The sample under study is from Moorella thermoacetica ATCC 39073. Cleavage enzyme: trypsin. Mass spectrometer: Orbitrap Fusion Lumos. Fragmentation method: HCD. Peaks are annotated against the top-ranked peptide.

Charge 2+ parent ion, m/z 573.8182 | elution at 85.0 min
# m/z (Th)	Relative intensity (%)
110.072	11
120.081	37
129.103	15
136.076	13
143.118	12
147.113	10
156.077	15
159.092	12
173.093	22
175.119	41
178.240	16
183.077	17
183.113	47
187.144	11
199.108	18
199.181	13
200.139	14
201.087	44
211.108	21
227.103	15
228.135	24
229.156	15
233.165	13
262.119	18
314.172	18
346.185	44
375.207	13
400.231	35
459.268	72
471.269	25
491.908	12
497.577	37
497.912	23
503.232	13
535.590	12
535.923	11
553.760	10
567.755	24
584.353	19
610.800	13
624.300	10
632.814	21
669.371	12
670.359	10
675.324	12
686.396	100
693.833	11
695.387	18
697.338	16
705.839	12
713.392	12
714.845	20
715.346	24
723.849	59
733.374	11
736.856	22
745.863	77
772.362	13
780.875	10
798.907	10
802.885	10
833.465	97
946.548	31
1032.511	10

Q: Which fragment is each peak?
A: 175.119 is y1+; 346.185 is y3+; 459.268 is y4+; 686.396 is y6+; 833.465 is y7+; 946.548 is y8+; 201.087 is b2+; 314.172 is b3+; 669.371 is y6-NH3+; 183.077 is b2-H2O+; 670.359 is b6-H2O+; 173.093 is a2+; 120.081 is immonium F

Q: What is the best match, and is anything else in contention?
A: EALFNILGNR (0.99)

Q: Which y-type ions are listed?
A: y1, y3, y4, y6, y7 and y8.

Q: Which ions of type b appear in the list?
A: b2 and b3.

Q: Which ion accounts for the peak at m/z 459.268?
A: The peak at m/z 459.268 belongs to y4+, i.e. the last 4 residues (LGNR), charge 1+.

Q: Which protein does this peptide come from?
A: Methyltransferase small (Moth_0936, Q2RJY6), residues 31 to 40; the same sequence is also encoded elsewhere (other genes: 1).